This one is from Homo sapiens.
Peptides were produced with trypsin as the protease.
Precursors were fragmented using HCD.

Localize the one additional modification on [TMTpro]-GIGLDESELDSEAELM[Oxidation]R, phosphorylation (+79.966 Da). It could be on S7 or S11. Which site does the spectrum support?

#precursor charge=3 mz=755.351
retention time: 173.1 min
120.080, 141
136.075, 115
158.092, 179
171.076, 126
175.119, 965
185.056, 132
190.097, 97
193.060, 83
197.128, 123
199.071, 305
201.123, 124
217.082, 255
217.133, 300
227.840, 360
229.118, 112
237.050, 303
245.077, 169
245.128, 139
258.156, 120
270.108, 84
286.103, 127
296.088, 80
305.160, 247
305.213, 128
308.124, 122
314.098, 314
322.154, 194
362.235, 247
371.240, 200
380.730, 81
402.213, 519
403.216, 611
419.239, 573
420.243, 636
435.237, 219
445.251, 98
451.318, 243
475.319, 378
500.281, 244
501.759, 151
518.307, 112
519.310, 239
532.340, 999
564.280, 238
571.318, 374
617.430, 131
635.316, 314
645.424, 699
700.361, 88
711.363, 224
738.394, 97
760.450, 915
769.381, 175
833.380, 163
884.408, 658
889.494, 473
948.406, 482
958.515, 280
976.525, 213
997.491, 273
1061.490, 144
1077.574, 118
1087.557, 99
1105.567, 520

The site is S11, and the peptide is written [TMTpro]-GIGLDESELDS[Phospho]EAELM[Oxidation]R. The fragment evidence, b7 at 976.525 and b8 at 1105.567, agrees with S11 but not with S7.

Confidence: 0.99
Peak labels: 532.340 is b3, 175.119 is y1, 760.450 is b5, 645.424 is b4, 1105.567 is b8, 948.406 is y8-H3PO4, 889.494 is b6, 475.319 is b2, 571.318 is y5-CH4SO, 635.316 is y5, 199.071 is int(ES-H2O), 958.515 is b7-H2O, 217.082 is int(ES), 362.235 is b1, 500.281 is y4-CH4SO, 564.280 is y4, 435.237 is y3, 976.525 is b7, 371.240 is y3-CH4SO, 322.154 is y2, 158.092 is y1-NH3, 245.077 is int(DE), 833.380 is y7-H3PO4, 1061.490 is y9-H3PO4, 617.430 is a4, 305.213 is cleaved tag, 201.123 is int(LD-CO), 258.156 is y2-CH4SO, 1077.574 is a8, 229.118 is int(LD), 1087.557 is b8-H2O, 700.361 is y6-CH4SO